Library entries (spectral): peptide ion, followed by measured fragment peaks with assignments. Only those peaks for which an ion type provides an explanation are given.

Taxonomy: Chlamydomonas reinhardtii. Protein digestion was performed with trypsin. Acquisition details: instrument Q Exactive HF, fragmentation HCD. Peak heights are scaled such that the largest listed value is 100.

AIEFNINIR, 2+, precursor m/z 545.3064
102.055 7 E immonium
120.081 43 F immonium
157.134 100 a2
175.119 28 y1
185.128 35 b2
200.140 5 internal NI-CO
228.135 10 internal NI
288.203 6 y2
314.170 6 b3
385.218 5 y3-NH3
402.247 16 y3
515.330 11 y4
629.371 18 y5
776.441 32 y6
905.483 47 y7
Confidence: confident, 99%

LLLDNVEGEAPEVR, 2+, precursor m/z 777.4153
175.119 66 y1
199.180 94 a2
227.102 12 internal PE
227.175 81 b2
229.118 15 internal LD
274.188 35 y2
342.202 15 internal LLD
343.163 25 internal LDN
442.228 13 internal LDNV
483.257 13 y4-NH3
500.281 33 y4
552.302 12 b5-NH3
571.321 47 y5
757.384 72 y7
886.427 100 y8
985.488 22 y9
1099.531 31 y10
1214.565 35 y11
1327.636 17 y12
Confidence: confident, 99%